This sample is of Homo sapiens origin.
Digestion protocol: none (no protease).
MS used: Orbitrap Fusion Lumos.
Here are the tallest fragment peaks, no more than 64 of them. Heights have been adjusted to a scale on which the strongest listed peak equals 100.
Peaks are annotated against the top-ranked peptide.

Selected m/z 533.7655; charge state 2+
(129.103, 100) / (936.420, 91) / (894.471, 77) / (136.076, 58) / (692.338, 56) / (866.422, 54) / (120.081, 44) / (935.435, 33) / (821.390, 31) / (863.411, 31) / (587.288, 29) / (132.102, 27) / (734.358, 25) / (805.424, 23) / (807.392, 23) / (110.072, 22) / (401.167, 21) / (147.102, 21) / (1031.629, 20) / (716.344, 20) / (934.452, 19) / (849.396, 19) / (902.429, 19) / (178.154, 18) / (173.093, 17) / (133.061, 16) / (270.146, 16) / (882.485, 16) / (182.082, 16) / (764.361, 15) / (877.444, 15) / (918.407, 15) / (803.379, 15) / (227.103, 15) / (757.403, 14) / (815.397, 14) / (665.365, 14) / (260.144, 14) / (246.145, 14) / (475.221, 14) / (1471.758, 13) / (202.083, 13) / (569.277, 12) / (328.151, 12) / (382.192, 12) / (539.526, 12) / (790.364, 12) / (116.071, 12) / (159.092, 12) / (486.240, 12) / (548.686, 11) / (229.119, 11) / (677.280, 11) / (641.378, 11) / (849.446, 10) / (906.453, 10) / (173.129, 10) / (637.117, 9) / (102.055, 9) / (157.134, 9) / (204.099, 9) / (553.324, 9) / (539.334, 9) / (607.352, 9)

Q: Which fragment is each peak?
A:
m/z 120.081: imm(F)
m/z 935.435: b8
m/z 821.390: b7
m/z 587.288: b5
m/z 132.102: y1
m/z 734.358: b6
m/z 807.392: y7
m/z 716.344: b6-H2O
m/z 918.407: b8-NH3
m/z 803.379: b7-H2O
m/z 260.144: b2
m/z 246.145: y2
m/z 475.221: int PETF
m/z 569.277: b5-H2O
m/z 328.151: int PET
m/z 790.364: y7-NH3
m/z 486.240: b4
m/z 229.119: y2-NH3
m/z 102.055: imm(E)

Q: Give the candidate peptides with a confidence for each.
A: KMPETFSNL (confidence 99%)

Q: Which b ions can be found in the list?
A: b2, b4, b5, b6, b7 and b8.

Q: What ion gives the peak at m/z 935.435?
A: The ion observed at m/z 935.435 is b8. It represents the first 8 residues (KMPETFSN), charge 1+.